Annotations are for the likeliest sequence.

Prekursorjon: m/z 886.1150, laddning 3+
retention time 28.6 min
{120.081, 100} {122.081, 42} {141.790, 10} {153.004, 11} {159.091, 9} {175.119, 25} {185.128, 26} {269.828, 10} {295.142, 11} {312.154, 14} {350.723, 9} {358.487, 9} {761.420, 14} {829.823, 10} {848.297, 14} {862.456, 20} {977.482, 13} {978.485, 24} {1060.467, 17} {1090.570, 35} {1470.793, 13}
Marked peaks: {"120.081": "imm F", "175.119": "y1", "185.128": "b2", "295.142": "internal-FF", "312.154": "internal-PVD", "761.420": "y7", "862.456": "y8", "977.482": "y9", "1060.467": "b10", "1090.570": "y10"}
Possible peptides: {"AIAFQDCPVDLFFVLDTSESVALR": 0.90}
Modifications: none; Elemental formula: C121H186N28O37S; Calculated monoisotopic mass: 2655.3254 Da; Precursor mass error: -0.9 ppm; Matched intensity: 63%; Bond coverage: 7 of 23; Precursor neutral mass: 2655.323 Da; Residues whose order the peaks leave open: A1-I2, A3-D10, L11-V14, S18-L23

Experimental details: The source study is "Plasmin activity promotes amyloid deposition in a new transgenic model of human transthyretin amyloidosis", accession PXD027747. The analysed material came from Mus musculus. Enzyme: trypsin. Acquisition: HCD on Q Exactive.